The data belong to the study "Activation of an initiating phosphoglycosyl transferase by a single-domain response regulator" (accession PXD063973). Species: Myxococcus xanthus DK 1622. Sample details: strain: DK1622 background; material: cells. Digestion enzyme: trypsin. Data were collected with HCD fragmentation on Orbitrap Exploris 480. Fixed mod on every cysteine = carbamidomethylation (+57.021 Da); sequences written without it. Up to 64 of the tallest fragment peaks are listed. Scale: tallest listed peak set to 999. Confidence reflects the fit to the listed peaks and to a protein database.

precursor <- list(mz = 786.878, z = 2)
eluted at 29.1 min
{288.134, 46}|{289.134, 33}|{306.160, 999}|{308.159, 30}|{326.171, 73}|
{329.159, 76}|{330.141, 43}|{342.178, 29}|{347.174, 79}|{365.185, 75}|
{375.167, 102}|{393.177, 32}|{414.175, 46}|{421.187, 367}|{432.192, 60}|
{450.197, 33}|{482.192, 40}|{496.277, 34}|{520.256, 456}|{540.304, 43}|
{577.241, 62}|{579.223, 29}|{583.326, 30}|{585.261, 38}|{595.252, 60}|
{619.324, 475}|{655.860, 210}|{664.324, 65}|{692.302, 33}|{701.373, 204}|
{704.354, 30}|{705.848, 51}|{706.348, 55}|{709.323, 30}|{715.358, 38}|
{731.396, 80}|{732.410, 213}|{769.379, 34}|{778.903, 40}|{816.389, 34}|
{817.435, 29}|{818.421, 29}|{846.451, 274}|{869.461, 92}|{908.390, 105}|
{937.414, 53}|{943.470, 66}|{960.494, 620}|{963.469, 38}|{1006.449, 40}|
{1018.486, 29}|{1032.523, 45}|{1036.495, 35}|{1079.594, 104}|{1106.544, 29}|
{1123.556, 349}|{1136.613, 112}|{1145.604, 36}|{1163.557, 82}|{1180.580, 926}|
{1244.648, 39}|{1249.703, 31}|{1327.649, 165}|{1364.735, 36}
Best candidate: GSTFGYNNLVVDMR
Probability: 0.99
Formula: C68H105N19O22S | Source protein: 3-deoxy-8-phosphooctulonate synthase (kdsA, Q1DDB8) | Protein positions: 170-183 | Protein's organism: Myxococcus xanthus | Observed mass: 1571.741 Da | Order taken from the database: G1-T3, M13-R14
Fragment ions: 289.13 [y2-17], 306.16 [y2], 342.18 [int NNL], 365.19 [a4], 375.17 [b4-18], 393.18 [b4], 421.19 [y3], 432.19 [b5-18], 450.20 [b5], 520.26 [y4], 595.25 [b6-18], 619.32 [y5], 664.32 [y11^2+], 705.85 [y12-18^2+], 706.35 [y12-18^2+ iso1], 732.41 [y6], 846.45 [y7], 937.41 [b9-17], 943.47 [y8-17], 960.49 [y8], 1123.56 [y9], 1163.56 [y10-17], 1180.58 [y10], 1327.65 [y11]